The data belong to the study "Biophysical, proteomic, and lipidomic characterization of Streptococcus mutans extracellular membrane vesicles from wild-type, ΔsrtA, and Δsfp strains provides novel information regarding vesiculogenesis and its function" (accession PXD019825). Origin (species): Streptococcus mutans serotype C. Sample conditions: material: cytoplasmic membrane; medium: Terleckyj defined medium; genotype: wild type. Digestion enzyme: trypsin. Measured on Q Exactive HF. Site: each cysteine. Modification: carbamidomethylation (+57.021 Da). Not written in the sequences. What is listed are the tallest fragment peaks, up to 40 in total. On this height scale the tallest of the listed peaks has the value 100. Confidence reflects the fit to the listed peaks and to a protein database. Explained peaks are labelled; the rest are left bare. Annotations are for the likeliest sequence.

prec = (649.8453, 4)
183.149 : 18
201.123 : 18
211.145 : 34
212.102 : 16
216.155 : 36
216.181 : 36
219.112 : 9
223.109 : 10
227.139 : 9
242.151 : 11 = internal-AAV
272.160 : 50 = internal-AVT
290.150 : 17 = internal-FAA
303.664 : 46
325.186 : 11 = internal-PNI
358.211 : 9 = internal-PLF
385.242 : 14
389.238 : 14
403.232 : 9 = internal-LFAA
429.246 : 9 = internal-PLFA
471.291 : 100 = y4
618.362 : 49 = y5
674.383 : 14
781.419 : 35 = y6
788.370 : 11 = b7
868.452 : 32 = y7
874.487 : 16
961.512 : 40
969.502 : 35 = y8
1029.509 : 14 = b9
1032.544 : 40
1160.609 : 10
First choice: GKKTDEELQPLFAAVTSYFPNIK
ID confidence: good
PTMs: none; Molecular formula: C120H186N28O36; Bond coverage: 7 of 22; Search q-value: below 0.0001; From protein: DUF3592 domain-containing protein (IGS65_003265, A0AAX1K490); Neutral mass: 2595.352 Da; Order taken from the database: G1-E7, L8-Q9, P10-V15, P20-K23